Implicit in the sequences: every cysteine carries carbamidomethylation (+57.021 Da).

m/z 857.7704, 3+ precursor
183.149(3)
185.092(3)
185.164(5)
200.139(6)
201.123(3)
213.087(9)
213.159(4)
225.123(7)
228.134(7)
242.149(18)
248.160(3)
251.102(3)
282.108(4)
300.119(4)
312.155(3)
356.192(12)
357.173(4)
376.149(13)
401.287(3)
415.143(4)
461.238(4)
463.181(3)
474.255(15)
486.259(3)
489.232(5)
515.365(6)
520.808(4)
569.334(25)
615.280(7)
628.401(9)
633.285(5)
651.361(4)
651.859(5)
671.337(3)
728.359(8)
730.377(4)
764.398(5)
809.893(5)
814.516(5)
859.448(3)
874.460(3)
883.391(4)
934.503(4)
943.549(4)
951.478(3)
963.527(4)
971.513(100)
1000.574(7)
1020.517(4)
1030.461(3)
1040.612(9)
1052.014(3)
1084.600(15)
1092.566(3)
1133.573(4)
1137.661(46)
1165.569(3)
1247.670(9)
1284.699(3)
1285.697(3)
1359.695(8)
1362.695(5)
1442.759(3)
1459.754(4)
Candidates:
#1 LQNLSDSIEEGTM[Oxidation]PPELADVIKR	0.99
Modifications: oxidation on M13 | Chemical formula: C109H183N29O40S | Calculated mass: 2570.2898 Da | Explained intensity: 33% | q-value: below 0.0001 | Protein's organism: Danio rerio | Neutral mass: 2570.289 Da | Residues whose order the peaks leave open: L1-Q2, S5-D6, S7-E10, G11-T12, L17-D19, V20-R23
Peaks accounted for: y10 1137.661, y10^2+ 569.334, b2 242.149, b3 356.192, y9 1040.612, b2-NH3 225.123, y3-NH3^2+ 200.139, y4 515.365, y7 814.516, y9^2+ 520.808, y8 943.549, y21-CH4SO^2+ 1133.573, b6 671.337, y13 1442.759, y19^2+ 1052.014, y11 iso1 1285.697, y11 1284.699, y21^2+ 1165.569

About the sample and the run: Species sampled: Danio rerio. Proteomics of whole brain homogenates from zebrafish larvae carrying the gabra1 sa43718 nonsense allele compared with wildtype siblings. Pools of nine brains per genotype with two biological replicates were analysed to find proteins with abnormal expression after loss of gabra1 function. Recorded for this sample: material: whole brain homogenate. Protein digestion was performed with trypsin. Data acquired on Q Exactive.